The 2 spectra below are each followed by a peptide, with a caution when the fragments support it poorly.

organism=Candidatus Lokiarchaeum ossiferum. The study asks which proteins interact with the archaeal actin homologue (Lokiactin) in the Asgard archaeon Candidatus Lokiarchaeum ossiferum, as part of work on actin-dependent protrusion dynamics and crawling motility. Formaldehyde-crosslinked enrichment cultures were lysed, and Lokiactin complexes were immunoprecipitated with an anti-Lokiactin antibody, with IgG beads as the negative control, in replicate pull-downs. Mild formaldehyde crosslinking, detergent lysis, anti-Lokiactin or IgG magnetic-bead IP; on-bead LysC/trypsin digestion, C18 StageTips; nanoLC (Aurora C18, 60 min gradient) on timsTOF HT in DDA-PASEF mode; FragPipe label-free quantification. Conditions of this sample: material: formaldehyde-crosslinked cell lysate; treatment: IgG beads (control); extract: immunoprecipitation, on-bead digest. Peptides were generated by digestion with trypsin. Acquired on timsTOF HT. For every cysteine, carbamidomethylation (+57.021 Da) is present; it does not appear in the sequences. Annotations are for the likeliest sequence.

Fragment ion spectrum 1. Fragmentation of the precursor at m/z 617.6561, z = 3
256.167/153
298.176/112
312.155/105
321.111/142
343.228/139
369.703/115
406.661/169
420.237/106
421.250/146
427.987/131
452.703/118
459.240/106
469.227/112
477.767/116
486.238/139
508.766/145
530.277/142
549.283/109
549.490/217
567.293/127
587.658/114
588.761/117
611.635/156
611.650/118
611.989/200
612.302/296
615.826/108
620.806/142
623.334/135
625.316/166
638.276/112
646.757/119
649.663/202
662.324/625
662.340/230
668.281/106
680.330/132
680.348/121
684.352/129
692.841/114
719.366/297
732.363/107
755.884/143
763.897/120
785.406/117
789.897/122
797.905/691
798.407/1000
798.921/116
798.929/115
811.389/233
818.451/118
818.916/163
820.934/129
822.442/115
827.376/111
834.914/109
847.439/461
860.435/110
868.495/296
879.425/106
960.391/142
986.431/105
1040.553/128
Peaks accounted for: precursor-18^3 = 611.65 | precursor-17^3 = 611.99 | y6 = 680.35 | y7 = 811.39 | y16-18^2 = 860.44 | b8 = 868.50 | b10 = 1040.55
Peptide: LALRPTSETAMYPMAAK (prob. 0.60)
Measured neutral mass: 1849.946 Da

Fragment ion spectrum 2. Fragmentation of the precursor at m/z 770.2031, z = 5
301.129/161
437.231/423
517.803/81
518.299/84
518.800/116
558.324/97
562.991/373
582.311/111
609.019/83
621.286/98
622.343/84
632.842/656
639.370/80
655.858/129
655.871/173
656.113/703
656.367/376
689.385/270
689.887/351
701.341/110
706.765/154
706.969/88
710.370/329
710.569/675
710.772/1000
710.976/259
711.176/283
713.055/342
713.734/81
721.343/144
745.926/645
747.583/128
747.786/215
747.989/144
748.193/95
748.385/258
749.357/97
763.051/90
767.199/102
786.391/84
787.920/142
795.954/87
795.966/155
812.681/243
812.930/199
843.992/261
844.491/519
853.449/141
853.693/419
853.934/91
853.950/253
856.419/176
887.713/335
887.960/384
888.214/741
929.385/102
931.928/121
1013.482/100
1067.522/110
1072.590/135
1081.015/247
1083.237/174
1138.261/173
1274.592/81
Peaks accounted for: b3 = 437.23 | y9^2 = 517.80 | y15^3 = 562.99 | y10^2 = 582.31 | y5-17 = 622.34 | y11^2 = 632.84 | y5 = 639.37 | y12^2 = 689.39 | y12^2+i = 689.89 | b5 = 701.34 | y30^5 = 710.37 | y30^5+i = 710.57 | y30^5+2i = 710.77 | y30^5+3i = 710.98 | y19^3 = 713.06 | y13^2 = 745.93 | y31^5 = 747.58 | y31^5+i = 747.79 | y31^5+2i = 747.99 | y31^5+3i = 748.19 | b19^3 = 786.39 | y15^2 = 843.99 | y15^2+i = 844.49 | b17^2 = 1081.02 | y28^3 = 1083.24
Peptide: IWHYTFYTDLRVDPSEHPVLLTEAPLNPRPNR (prob. 0.90)
Measured neutral mass: 3845.979 Da